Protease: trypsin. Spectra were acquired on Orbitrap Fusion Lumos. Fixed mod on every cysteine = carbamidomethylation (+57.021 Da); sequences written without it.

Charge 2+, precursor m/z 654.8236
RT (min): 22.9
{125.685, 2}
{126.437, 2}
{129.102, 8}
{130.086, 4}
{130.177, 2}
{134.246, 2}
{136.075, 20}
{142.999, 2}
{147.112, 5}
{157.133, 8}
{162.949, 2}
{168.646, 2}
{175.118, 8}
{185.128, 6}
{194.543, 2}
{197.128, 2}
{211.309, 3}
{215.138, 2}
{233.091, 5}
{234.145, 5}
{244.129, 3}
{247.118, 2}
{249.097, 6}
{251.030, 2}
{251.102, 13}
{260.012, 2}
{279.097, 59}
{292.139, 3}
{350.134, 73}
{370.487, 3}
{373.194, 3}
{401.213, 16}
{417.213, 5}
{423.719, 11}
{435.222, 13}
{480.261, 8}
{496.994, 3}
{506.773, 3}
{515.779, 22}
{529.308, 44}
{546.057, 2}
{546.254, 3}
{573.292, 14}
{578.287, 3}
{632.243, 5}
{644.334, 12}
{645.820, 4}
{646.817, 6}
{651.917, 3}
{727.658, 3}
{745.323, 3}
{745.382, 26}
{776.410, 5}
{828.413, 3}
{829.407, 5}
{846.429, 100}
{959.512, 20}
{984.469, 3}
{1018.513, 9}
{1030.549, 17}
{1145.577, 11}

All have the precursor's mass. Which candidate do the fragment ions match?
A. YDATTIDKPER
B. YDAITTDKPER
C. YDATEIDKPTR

YDAITTDKPER, candidate B. Series b and y, matched ions: 12 for A, 16 for B and 9 for C.

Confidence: high, 99%
Identified fragments: 846.429 [y7], 350.134 [b3], 279.097 [b2], 529.308 [y4], 745.382 [y6], 515.779 [y9^2], 959.512 [y8], 136.075 [immonium Y], 1030.549 [y9], 401.213 [y3], 573.292 [y10^2], 251.102 [a2], 644.334 [y5], 423.719 [y7^2], 1145.577 [y10], 157.133 [int AI-28], 480.261 [y8^2], 175.118 [y1], 185.128 [int AI], 829.407 [y7-17], 645.820 [p-18^2], 506.773 [y9-18^2], 828.413 [y7-18], 373.194 [y6^2], 244.129 [int DK], 546.254 [b5-18], 215.138 [int IT], 197.128 [int IT-18]